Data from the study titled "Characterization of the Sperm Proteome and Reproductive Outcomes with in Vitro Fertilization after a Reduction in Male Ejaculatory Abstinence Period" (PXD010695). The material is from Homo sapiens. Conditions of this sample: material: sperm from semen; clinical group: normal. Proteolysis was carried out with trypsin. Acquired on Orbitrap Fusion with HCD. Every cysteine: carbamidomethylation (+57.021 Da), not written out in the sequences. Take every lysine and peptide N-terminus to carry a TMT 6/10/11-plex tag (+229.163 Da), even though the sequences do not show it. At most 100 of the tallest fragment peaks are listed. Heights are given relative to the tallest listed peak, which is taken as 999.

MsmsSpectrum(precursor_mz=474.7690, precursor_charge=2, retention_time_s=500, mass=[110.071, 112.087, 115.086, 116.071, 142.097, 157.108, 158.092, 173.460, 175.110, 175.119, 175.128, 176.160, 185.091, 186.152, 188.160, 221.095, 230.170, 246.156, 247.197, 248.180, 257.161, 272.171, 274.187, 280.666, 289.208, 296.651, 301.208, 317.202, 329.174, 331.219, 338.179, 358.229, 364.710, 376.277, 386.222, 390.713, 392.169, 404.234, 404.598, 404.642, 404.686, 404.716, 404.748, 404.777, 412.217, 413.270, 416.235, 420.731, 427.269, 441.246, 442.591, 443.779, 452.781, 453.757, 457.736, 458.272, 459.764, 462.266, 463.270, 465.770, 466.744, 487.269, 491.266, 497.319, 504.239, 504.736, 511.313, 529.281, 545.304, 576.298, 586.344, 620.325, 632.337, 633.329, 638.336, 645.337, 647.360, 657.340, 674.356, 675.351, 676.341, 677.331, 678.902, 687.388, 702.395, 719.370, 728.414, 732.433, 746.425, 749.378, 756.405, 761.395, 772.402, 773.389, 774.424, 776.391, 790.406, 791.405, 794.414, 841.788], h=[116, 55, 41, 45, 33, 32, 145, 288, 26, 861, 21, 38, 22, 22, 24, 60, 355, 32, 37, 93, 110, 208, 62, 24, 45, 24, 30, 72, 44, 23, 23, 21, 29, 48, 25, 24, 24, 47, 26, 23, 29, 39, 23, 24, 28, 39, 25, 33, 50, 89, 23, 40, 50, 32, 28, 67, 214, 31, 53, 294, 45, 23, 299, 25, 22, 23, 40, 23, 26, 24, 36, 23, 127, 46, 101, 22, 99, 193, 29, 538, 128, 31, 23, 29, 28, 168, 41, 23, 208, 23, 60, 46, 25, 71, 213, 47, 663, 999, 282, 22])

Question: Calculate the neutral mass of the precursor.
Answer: (m/z − 1.00728) × 2 = 947.523 Da.

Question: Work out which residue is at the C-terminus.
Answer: Arginine, i.e. R.

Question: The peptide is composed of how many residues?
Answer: 7 residues in total.

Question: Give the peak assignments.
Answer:
175.119 y1+ +R
274.187 y2+ +V
458.272 y4+ +PS
545.304 y5+ +S
632.337 y6+ +S
317.202 b1+ +S
404.234 b2+ +S
491.266 b3+ +S
675.351 b5+ +PS
774.424 b6+ +V
157.108 y1-H2O+
158.092 y1-NH3+
257.161 y2-NH3+
441.246 y4-NH3+
386.222 b2-H2O+
657.340 b5-H2O+
756.405 b6-H2O+
289.208 a1+
463.270 a3+
647.360 a5+
746.425 a6+
112.087 R-NH3 immonium
230.170 cleaved tag

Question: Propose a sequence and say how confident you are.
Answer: SSSPSVR
Estimated confidence: 95%

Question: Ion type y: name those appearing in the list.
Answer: y1, y2, y4, y5 and y6.

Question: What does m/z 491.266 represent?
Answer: The m/z 491.266 peak is b3+, meaning the first 3 residues (SSS), charge 1+.